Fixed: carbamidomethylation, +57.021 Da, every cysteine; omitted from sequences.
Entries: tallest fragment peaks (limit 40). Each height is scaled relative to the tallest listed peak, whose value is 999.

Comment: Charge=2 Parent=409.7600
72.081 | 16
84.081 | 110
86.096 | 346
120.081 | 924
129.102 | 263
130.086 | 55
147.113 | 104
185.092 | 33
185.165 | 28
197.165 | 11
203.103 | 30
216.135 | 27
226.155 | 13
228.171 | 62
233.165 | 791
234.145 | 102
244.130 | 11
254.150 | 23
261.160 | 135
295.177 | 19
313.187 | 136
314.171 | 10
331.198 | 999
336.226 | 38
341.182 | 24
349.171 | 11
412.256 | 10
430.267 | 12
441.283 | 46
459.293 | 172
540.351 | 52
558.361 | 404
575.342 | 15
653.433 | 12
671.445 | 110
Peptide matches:
  FILALNK 0.95
Cleavages seen: 4 of 6
Measured neutral mass: 817.505 Da
Annotated peaks: {"immonium K-NH3": 84.081, "immonium L/I": 86.096, "immonium F": 120.081, "y(1)-H2O": 129.102, "y(1)-NH3": 130.086, "y(1)": 147.113, "a(2)": 233.165, "y(2)-NH3": 244.130, "b(2)": 261.160, "y(6)++": 336.226, "internal-LALN": 412.256, "b(5)-H2O": 540.351, "b(5)": 558.361, "y(6)": 671.445}

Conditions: The sample was obtained from Prevotella intermedia ATCC 25611 = DSM 20706. Experimental condition: strain: ATCC 25611. Enzyme used for proteolysis: trypsin. Instrument: Orbitrap Fusion Lumos.